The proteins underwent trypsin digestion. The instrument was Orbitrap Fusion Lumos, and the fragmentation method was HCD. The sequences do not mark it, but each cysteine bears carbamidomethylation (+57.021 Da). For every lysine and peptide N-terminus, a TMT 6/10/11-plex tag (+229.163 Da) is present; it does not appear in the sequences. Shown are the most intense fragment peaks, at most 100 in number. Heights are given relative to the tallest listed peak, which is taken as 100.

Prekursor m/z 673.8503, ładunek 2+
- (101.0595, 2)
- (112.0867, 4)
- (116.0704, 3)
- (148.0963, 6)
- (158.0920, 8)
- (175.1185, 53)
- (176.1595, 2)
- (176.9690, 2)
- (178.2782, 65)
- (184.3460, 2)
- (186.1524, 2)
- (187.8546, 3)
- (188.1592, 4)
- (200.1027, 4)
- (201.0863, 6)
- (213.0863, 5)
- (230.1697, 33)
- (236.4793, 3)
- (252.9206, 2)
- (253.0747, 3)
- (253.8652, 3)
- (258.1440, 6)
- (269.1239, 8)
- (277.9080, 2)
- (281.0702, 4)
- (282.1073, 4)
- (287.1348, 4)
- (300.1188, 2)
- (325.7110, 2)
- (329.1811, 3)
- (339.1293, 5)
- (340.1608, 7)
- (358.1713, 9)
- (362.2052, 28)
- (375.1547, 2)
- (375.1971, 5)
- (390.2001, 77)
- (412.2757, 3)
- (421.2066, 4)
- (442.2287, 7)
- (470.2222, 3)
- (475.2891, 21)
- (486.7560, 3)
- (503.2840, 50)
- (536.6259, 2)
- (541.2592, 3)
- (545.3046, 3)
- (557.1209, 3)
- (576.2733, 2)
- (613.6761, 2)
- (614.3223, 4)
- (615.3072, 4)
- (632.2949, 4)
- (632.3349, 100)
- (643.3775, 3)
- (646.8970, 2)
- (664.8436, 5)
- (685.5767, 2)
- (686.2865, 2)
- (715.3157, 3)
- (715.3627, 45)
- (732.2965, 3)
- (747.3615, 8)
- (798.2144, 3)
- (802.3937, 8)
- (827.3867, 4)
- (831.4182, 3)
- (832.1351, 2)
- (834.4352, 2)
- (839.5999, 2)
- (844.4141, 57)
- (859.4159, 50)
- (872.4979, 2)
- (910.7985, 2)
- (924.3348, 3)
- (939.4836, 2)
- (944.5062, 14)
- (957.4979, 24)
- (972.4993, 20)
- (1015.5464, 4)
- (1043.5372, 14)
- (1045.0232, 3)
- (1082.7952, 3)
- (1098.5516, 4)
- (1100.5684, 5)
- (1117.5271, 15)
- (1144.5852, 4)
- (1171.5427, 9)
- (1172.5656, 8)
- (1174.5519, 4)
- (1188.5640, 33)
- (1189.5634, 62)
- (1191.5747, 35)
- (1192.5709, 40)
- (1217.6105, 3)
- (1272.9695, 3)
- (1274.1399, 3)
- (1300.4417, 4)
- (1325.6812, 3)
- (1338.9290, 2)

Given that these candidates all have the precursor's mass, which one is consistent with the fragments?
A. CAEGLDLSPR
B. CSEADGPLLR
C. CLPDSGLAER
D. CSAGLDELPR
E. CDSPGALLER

Answer: C

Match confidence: 0.99
Fragment ions: 112.0867: imm. R-NH3; 158.0920: y1-NH3+; 175.1185: y1+; 201.0863: internal-AE; 213.0863: internal-PD; 230.1697: cleaved tag; 258.1440: internal-SGL; 282.1073: internal-PDS-H2O; 287.1348: y2-NH3+; 300.1188: internal-PDS; 329.1811: internal-SGLA; 358.1713: y3-NH3+; 362.2052: a1+; 375.1971: y3+; 390.2001: b1+; 470.2222: internal-PDSGL; 475.2891: a2+; 503.2840: b2+; 541.2592: internal-PDSGLA; 545.3046: y5+; 614.3223: y6-H2O+; 615.3072: y6-NH3+; 632.3349: y6+; 664.8436: prec-H2O++; 715.3627: b4+; 747.3615: y7+; 802.3937: b5+; 827.3867: y8-NH3+; 831.4182: a6+; 844.4141: y8+; 859.4159: b6+; 939.4836: y9-H2O+; 944.5062: a7+; 957.4979: y9+; 972.4993: b7+; 1015.5464: a8+; 1043.5372: b8+